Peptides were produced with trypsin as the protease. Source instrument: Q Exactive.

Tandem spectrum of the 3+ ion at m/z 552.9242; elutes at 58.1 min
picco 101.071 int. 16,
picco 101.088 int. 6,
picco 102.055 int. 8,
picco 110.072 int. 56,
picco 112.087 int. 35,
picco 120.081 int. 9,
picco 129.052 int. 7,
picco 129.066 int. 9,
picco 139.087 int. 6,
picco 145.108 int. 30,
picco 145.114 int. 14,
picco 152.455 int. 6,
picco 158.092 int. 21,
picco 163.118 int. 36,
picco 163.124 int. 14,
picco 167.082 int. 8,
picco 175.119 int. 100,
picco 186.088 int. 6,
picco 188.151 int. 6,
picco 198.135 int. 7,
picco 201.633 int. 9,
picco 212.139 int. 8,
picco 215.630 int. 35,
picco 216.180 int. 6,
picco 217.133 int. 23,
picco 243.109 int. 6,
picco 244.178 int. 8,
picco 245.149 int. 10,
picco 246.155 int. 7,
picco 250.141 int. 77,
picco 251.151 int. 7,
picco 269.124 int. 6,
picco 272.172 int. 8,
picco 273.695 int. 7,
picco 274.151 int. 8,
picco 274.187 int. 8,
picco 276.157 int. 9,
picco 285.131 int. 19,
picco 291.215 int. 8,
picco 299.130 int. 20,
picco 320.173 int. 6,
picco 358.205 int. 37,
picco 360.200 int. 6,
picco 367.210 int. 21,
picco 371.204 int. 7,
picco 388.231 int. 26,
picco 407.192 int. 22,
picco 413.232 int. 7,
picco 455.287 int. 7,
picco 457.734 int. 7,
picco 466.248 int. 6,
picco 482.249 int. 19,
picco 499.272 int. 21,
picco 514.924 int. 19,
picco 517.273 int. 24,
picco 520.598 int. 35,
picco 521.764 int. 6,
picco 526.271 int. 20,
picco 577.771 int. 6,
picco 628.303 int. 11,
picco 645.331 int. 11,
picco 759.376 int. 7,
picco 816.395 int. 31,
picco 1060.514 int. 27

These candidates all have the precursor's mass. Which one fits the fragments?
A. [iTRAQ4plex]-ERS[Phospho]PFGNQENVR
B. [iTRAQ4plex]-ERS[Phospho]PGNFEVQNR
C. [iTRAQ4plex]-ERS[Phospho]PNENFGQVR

Option A. b and y ions with a match: 11 for A, 6 for B and 6 for C.

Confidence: firm
Annotation: 101.07: immonium Q; 102.06: immonium E; 112.09: immonium R-NH3; 120.08: immonium F; 145.11: tag ion; 158.09: y1-NH3; 175.12: y1; 215.63: b2^2; 243.11: internal NQ; 246.16: a1; 250.14: b3-H3PO4^2; 274.15: b1; 274.19: y2; 299.13: b3^2; 371.20: y3-NH3; 388.23: y3; 457.73: b7-H3PO4^2; 499.27: b3-H3PO4; 517.27: y4; 521.76: b8-H3PO4^2; 628.30: y5-NH3; 645.33: y5; 759.38: y6; 816.40: y7; 1060.51: y9